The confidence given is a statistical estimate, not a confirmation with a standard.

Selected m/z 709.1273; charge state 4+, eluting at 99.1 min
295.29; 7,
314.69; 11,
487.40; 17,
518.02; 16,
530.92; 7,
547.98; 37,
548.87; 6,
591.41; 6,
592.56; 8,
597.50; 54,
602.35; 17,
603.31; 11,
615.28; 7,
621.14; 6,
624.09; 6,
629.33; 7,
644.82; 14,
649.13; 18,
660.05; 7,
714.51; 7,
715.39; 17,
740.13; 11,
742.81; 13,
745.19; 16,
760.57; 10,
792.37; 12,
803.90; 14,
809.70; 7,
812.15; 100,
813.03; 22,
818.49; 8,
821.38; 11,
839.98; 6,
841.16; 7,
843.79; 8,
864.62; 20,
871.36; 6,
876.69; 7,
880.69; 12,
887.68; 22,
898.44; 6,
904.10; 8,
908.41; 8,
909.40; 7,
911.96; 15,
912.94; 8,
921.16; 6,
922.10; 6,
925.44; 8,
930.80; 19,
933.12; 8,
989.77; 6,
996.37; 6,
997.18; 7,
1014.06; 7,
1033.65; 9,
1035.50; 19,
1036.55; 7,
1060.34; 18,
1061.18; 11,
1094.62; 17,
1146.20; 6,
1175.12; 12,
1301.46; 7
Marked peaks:
| m/z | ion |
|---|---|
| 487.40 | y4 |
| 602.35 | y5 |
| 715.39 | y6 |
| 812.15 | y14^2 |
| 911.96 | y16^2 |
| 864.62 | y23^3 |
| 898.44 | b8 |
| 930.80 | b17^2 |
| 996.37 | b18^2 |
| 1060.34 | b19^2 |
| 1146.20 | y20-18^2 |
| 1094.62 | b10-18 |
| 547.98 | b10-18^2 |
| 597.50 | b11-18^2 |
Rank 1: (+27.99)-ITPGKPYILTVPGHLDEMQLDIQAR
Match confidence: 0.30
Other candidates: none close

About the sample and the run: Material from Homo sapiens was analysed. Plasma immunodepleted of 14 abundant proteins (MARS-14), acetone precipitated, S-Trap trypsin digestion; nanoLC (125 min gradient, C18) on Orbitrap Elite, label-free quantification with MaxQuant. Conditions of this sample: material: blood plasma, immunodepleted of 14 abundant proteins. The digesting enzyme was trypsin. Recorded with CID fragmentation (instrument: LTQ Orbitrap Elite). Fragments were measured at unit resolution, so match them within 0.5 m/z.